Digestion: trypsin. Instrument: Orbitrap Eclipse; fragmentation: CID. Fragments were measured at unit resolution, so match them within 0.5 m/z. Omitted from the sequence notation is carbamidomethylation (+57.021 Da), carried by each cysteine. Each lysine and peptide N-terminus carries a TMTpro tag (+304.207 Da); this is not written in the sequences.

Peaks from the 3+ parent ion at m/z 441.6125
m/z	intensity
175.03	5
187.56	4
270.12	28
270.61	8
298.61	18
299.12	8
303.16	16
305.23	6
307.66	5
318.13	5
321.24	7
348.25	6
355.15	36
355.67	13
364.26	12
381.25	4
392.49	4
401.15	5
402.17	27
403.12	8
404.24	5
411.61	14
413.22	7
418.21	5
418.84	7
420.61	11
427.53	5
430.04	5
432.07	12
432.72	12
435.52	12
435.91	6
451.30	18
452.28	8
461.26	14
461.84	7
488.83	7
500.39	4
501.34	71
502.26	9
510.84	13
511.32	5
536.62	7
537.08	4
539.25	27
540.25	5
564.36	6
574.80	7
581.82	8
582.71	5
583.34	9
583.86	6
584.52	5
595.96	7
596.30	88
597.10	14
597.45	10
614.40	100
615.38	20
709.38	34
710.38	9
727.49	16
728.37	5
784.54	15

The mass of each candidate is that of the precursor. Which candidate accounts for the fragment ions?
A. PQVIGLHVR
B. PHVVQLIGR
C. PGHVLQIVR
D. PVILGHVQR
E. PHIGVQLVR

The answer is D.

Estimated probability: 0.99
Ion assignments: 614.40 [b3] | 596.30 [y5] | 501.34 [b2] | 355.15 [y6^2] | 709.38 [y6] | 270.12 [y4^2] | 539.25 [y4] | 402.17 [y3 or b1] | 615.38 [b3+i] | 298.61 [y5^2] | 727.49 [b4] | 303.16 [y2] | 784.54 [b5] | 411.61 [y7^2] | 461.26 [y8^2 or b6^2] | 510.84 [b7^2] | 364.26 [b4^2] | 710.38 [y6+i] | 502.26 [b2+i] | 574.80 [b8^2] | 728.37 [b4+i] | 540.25 [y4+i] | 175.03 [y1]